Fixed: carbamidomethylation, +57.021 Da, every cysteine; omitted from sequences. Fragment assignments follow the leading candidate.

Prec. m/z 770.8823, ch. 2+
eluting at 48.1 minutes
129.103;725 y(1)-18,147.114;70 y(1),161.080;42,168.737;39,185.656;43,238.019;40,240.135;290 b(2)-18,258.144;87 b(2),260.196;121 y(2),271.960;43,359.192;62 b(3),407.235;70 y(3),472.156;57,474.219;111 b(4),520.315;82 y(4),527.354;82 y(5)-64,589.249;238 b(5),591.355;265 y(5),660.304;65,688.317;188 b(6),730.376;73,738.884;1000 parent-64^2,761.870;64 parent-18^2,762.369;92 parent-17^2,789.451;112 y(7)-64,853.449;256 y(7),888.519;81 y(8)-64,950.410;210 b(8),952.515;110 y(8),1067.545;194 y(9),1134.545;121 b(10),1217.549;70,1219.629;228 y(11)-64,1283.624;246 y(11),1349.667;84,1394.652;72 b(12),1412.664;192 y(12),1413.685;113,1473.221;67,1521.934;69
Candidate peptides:
1. KETDDVFDALM[+15.9949]LK (0.99)
Theoretical neutral mass: 1539.7491 Da
Precursor mass error: +0.6 ppm
Share of listed intensity explained: 87%
Bond coverage: 11 of 12
Organism: Homo sapiens

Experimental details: The sample under study is from Homo sapiens. Enzyme: trypsin. These are HCD spectra.